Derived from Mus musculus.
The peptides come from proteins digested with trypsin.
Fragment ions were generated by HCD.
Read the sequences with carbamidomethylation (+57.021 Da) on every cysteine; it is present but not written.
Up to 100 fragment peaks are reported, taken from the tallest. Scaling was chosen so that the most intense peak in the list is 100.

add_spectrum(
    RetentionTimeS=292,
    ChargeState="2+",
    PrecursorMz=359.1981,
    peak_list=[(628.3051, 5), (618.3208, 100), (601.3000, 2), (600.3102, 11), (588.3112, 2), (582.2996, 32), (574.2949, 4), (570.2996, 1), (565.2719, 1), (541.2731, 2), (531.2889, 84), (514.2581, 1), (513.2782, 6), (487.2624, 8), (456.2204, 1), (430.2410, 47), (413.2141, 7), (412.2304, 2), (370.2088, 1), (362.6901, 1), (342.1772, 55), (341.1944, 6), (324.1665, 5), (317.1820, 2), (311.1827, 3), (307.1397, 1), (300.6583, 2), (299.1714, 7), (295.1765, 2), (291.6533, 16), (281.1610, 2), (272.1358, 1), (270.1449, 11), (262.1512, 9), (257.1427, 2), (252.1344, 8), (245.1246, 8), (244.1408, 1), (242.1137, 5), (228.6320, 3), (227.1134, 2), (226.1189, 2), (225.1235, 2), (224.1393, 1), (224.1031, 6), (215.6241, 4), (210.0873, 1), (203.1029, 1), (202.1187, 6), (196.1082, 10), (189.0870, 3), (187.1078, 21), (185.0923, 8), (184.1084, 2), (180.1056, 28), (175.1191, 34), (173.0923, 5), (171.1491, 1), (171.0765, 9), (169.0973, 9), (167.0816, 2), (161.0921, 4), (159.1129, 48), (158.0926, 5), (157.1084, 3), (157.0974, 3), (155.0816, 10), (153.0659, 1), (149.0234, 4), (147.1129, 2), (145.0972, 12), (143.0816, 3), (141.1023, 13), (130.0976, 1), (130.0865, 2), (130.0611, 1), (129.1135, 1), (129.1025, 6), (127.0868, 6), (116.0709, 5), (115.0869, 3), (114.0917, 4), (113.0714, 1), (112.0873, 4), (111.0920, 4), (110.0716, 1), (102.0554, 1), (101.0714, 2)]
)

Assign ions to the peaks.
618.3208: y_6, 531.2889: y_5, 342.1772: y_3-NH3, 159.1129: a_2, 430.2410: y_4, 175.1191: y_1, 187.1078: b_2, 145.0972: internal-TA-CO, 270.1449: b_3-H2O, 600.3102: y_6-H2O, 155.0816: internal-TA-H2O, 169.0973: b_2-H2O, 262.1512: y_2, 171.0765: internal-ST-H2O, 245.1246: y_2-NH3, 185.0923: internal-PS, 413.2141: y_4-NH3, 341.1944: y_3-H2O, 513.2782: y_5-H2O, 173.0923: internal-TA, 158.0926: y_1-NH3, 112.0873: imm(R-NH3), 215.6241: y_4++, 161.0921: internal-ST-CO, 189.0870: internal-ST, 157.0974: internal-PS-CO, 157.1084: y_1-H2O, 300.6583: y_6-H2O++, 412.2304: y_4-H2O, 167.0816: internal-PS-H2O, 257.1427: y_5-H2O++, 601.3000: y_6-NH3, 129.1135: imm(R), 514.2581: y_5-NH3, 244.1408: y_2-H2O

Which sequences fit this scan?
1) VSTAPSR (confidence 98%)

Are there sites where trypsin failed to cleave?
Missed sites: 0.